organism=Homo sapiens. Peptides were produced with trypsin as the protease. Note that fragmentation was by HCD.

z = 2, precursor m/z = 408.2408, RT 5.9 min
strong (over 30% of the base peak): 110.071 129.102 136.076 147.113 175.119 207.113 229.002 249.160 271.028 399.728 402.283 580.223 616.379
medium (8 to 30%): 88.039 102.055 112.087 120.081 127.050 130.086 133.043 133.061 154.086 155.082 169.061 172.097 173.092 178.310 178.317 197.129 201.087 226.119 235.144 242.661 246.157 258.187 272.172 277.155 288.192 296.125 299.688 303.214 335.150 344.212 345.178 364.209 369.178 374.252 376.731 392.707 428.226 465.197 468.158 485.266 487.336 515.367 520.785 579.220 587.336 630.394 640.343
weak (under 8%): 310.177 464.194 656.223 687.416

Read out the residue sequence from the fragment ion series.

The neutral mass calculated from the precursor m/z 408.2408 and charge 2+ is 814.467 Da.

Series: y; read from: C-terminus; start: water plus a proton (19.018):
y1 147.113: +128.095 = K
y2 303.214: +156.101 = R
y3 402.283: +99.069 = V
y4 515.367: +113.084 = L/I
y5 630.394: +115.027 = D
y6 687.416: +57.022 = G
Spacing between the final y ion and MH+: 128.06 = Q

Matched peptide: QGDLVRK. Calculated mass: 814.466 Da. Telling L from I takes more than these masses.

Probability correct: 0.99
Fragment matches: 147.113 [y1]; 303.214 [y2]; 402.283 [y3]; 515.367 [y4]; 258.187 [y4++]; 630.394 [y5]; 687.416 [y6]; 344.212 [y6++]; 129.102 [y1-H2O]; 130.086 [y1-NH3]; 169.061 [b2-NH3]; 399.728 [p-NH3++]; 88.039 [Imm-D]; 112.087 [Imm-R-NH3]